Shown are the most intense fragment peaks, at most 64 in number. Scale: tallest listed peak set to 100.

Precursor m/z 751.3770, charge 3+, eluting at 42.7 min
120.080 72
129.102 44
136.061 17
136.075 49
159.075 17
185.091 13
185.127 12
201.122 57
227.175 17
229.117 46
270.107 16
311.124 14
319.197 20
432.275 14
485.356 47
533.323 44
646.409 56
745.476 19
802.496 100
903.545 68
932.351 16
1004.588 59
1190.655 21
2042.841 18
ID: SGNDNGWFAIDATTGVITLTAK
Assignment confidence: probable
Modified residues: none
Chemical formula: C99H154N26O34
Theoretical neutral mass: 2251.1121 Da
Mass error: -1.3 ppm
Explained intensity: 78%
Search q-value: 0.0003
Neutral mass: 2251.109 Da
Order taken from the database: S1-I10, D11-A12, T20-K22
Peak identities:
120.080 72 Imm-F
129.102 44 y1-H2O
136.061 17 unassigned
136.075 49 unassigned
159.075 17 int(TG)
185.091 13 unassigned
185.127 12 int(AI)
201.122 57 y2-NH3
227.175 17 unassigned
229.117 46 int(ID)
270.107 16 unassigned
311.124 14 unassigned
319.197 20 y3
432.275 14 y4
485.356 47 unassigned
533.323 44 y5
646.409 56 y6
745.476 19 y7
802.496 100 y8
903.545 68 y9
932.351 16 b9-NH3
1004.588 59 y10
1190.655 21 y12
2042.841 18 unassigned

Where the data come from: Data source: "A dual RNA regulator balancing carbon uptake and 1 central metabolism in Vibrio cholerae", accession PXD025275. The biological material was derived from Vibrio cholerae O1 biovar El Tor str. N16961. Co-immunoprecipitation proteomics to identify proteins binding the small protein VcdP in Vibrio cholerae. Wild-type cells carrying an empty vector control or a SPA-tagged VcdP over-expression plasmid were pulled down with anti-FLAG antibody, in three replicates each. Recorded for this sample: material: cell lysate immunoprecipitate; genotype: wild type with empty vector control; treatment: anti-FLAG pull-down; medium: LB; time: mid-log phase. Protein digestion was performed with trypsin. Mass spectrometer Q Exactive Plus, fragmentation HCD.